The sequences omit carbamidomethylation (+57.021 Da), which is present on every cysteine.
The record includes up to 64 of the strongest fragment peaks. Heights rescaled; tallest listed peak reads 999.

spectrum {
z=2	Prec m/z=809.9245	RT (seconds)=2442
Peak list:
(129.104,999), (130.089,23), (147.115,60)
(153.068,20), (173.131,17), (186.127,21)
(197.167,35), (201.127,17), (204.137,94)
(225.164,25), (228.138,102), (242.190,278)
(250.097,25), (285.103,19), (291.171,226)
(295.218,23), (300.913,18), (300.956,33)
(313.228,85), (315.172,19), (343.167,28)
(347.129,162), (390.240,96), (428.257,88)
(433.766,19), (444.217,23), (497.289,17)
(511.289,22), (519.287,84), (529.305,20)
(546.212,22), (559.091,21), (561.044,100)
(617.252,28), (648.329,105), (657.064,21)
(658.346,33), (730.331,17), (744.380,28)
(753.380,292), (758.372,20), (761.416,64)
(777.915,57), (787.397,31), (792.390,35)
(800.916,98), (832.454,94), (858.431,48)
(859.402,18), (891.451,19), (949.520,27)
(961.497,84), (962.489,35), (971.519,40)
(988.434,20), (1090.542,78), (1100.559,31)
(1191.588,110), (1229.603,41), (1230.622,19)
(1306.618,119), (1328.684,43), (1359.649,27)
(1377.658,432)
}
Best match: IKADTEEAIEEVSGK
Estimated confidence: 99%
Modifications: none
Calculated monoisotopic mass: 1617.8097 Da
Precursor error: +15.2 ppm
Share of listed intensity explained: 79%
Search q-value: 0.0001
Taxon: Brochothrix thermosphacta
Observed mass: 1617.834 Da
Marked peaks:
147.12: y(1) +K
204.14: y(2) +G
291.17: y(3) +S
390.24: y(4) +V
519.29: y(5) +E
648.33: y(6) +E
761.42: y(7) +I
832.45: y(8) +A
961.50: y(9) +E
1090.54: y(10) +E
1191.59: y(11) +T
1306.62: y(12) +D
1377.66: y(13) +A
753.38: y(14) 2+ +K
242.19: b(2) +IK
313.23: b(3) +A
428.26: b(4) +D
529.31: b(5) +T
658.35: b(6) +E
787.40: b(7) +E
858.43: b(8) +A
971.52: b(9) +I
1100.56: b(10) +E
1229.60: b(11) +E
1328.68: b(12) +V
129.10: y(1)-H2O
130.09: y(1)-NH3
186.13: y(2)-H2O
1359.65: y(13)-H2O
225.16: b(2)-NH3
295.22: b(3)-H2O
800.92: parent-H2O 2+
315.17: int. KAD

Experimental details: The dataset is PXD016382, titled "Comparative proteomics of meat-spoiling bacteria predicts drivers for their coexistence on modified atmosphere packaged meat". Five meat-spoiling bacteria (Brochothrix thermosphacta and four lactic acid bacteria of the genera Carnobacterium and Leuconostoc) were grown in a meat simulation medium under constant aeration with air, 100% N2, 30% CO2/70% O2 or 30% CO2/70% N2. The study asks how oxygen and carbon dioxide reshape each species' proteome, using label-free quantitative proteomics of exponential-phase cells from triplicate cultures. Proteins were proteolysed with trypsin. The peptide ions were fragmented by HCD; the mass spectrometer was Q Exactive HF-X.